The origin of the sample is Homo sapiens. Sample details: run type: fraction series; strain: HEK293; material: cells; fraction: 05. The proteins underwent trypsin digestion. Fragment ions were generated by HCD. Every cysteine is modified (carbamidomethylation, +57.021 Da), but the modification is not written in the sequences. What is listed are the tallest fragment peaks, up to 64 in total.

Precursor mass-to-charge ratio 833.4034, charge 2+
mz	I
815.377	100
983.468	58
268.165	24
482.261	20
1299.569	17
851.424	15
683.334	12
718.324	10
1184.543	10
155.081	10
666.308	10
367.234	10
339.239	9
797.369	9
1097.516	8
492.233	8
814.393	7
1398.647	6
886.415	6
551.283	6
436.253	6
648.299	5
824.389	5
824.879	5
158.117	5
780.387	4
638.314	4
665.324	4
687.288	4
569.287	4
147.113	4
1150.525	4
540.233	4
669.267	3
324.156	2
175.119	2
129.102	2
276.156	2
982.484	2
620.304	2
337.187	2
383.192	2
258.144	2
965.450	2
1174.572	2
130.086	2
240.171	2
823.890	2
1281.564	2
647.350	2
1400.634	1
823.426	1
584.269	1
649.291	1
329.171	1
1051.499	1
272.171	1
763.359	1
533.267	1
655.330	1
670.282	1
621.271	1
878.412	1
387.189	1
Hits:
  PGLVDSNPAPPESQ(+0.98)EK (very high)
Modifications: deamidation on Q14
Theoretical neutral mass: 1664.7893 Da
Share of listed intensity explained: 85%
Protein: Cytochrome c oxidase copper chaperone (COX17, Q14061)
Organism: Homo sapiens
Measured neutral mass: 1664.792 Da
Order not shown by the fragments: P1-G2, S13-Q14
Identified fragments:
y1-H2O+	129.102
y1-NH3+	130.086
y1+	147.113
b2+	155.081
a3+	240.171
y2-H2O+	258.144
b3+	268.165
y2+	276.156
int(PPE)	324.156
a4+	339.239
b4+	367.234
y3-H2O+	387.189
b5+	482.261
y4+	492.233
int(PPESQ(+0.98))	540.233
b6-H2O+	551.283
b6+	569.287
y5+	621.271
b7-H2O+	665.324
b7-NH3+	666.308
b7+	683.334
y6+	718.324
b8-NH3+	763.359
b8+	780.387
y7-H2O+	797.369
y7+	815.377
a9+	823.426
p-H2O++	824.389
b9+	851.424
y8+	886.415
y9-H2O+	965.450
y9+	983.468
y10+	1097.516
b12+	1174.572
y11+	1184.543
y12-H2O+	1281.564
y12+	1299.569
y13+	1398.647